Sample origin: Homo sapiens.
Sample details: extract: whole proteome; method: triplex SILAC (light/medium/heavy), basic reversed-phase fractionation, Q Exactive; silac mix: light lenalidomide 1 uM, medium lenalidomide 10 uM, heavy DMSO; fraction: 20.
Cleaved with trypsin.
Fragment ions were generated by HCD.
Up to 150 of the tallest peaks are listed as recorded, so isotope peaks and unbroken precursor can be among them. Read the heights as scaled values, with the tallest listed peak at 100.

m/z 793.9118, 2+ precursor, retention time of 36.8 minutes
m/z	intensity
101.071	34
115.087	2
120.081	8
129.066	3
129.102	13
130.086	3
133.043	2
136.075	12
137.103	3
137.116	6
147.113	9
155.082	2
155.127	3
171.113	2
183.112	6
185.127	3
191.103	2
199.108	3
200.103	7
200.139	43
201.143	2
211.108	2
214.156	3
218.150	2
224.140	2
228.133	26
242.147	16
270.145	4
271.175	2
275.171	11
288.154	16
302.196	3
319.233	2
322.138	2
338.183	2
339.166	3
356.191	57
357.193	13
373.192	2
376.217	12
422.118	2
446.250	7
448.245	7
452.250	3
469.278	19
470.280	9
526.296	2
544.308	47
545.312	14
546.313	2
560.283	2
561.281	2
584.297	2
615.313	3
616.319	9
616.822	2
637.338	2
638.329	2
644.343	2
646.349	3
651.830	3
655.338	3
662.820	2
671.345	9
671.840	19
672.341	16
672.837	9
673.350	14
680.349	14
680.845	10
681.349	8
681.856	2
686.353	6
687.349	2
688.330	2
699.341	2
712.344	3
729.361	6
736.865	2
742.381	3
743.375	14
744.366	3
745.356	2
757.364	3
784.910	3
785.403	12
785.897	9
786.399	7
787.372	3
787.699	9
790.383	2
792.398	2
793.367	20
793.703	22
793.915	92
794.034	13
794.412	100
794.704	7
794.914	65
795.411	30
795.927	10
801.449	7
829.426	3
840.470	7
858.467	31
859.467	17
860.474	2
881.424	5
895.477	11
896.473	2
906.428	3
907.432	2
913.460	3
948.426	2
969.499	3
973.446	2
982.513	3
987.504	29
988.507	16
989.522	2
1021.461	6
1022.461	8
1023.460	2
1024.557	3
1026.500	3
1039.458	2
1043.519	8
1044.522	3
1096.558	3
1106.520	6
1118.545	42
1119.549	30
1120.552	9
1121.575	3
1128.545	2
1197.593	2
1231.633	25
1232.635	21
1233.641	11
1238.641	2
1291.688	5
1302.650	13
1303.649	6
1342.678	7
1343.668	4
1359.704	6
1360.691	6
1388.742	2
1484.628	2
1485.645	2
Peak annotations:
mz,ion
147.11,y(1) +K
218.15,y(2) +A
275.17,y(3) +G
376.22,y(4) +T
544.31,y(6) +PA
801.45,y(8) +KE
858.47,y(9) +G
987.50,y(10) +E
1118.55,y(11) +M
1231.63,y(12) +L
616.32,y(12)^2
1359.70,y(13) +Q
680.35,y(13)^2
228.13,b(2) +NL
356.19,b(3) +Q
469.28,b(4) +L
729.36,b(6) +ME
1043.52,b(9) +GKE
129.10,y(1)-18
130.09,y(1)-17
526.30,y(6)-18
655.34,y(7)-18
969.50,y(10)-18
1342.68,y(13)-17
671.35,y(13)-18^2
671.84,y(13)-17^2
211.11,b(2)-17
338.18,b(3)-18
339.17,b(3)-17
452.25,b(4)-17
1026.50,b(9)-17
200.14,a(2)
784.91,precursor-18^2
785.40,precursor-17^2
793.92,precursor^2
129.07,internal GA
214.16,internal LQ-28
242.15,internal LQ
270.15,internal PAT
373.19,internal QLM
101.07,imm. Q
201.14,a(2) M+1
357.19,b(3) M+1
470.28,b(4) M+1
545.31,y(6) M+1
546.31,y(6) M+2
616.82,y(12)^2 M+1
672.34,y(13)-17^2 M+1
672.84,y(13)-17^2 M+2
680.85,y(13)^2 M+1
681.35,y(13)^2 M+2
681.86,y(13)^2 M+3
794.41,precursor^2 M+1
794.91,precursor^2 M+2
795.41,precursor^2 M+3
859.47,y(9) M+1
860.47,y(9) M+2
988.51,y(10) M+1
1044.52,b(9) M+1
1119.55,y(11) M+1
1120.55,y(11) M+2
1232.64,y(12) M+1
1233.64,y(12) M+2
Top hit: NLQLMEGKEPATGAK
Reliability: very high
Precursor error: -2.7 ppm | Backbone bonds with an ion: 11 of 14 | Source protein: Breast cancer type 1 susceptibility protein (BRCA1, P38398) | Residues: 665-679 | Precursor neutral mass: 1585.809 Da | Residues whose order the peaks leave open: N1-L2, K8-E9, P10-A11